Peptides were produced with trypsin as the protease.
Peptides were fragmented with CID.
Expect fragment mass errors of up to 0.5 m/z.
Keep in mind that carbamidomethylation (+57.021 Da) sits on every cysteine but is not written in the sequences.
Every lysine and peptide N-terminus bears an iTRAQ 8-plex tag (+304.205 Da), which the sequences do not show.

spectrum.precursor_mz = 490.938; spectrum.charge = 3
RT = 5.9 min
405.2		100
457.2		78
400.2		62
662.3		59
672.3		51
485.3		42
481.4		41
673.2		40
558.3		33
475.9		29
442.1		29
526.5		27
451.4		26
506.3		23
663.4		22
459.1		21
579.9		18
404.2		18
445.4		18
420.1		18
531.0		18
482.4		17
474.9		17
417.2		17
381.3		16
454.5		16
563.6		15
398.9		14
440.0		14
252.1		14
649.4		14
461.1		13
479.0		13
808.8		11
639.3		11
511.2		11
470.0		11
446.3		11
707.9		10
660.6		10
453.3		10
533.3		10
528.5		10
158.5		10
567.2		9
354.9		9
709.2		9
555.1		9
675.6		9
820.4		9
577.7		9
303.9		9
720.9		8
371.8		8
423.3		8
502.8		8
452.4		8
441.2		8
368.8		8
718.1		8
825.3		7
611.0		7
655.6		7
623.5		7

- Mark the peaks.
  400.2 is b4++, 405.2 is y7++, 420.1 is b1, 442.1 is y4-NH3, 457.2 is b5++, 459.1 is y4, 526.5 is y9++, 533.3 is b2, 558.3 is y5, 563.6 is b7++, 662.3 is b3, 663.4 is b3 iso1, 672.3 is y6

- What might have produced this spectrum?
  DLEHNVNIGR
Confidence: confident

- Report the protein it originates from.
  Ubiquitin carboxyl-terminal hydrolase 7 (UBP7, P40453), residues 1022 to 1031.

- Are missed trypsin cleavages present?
  Count: 0.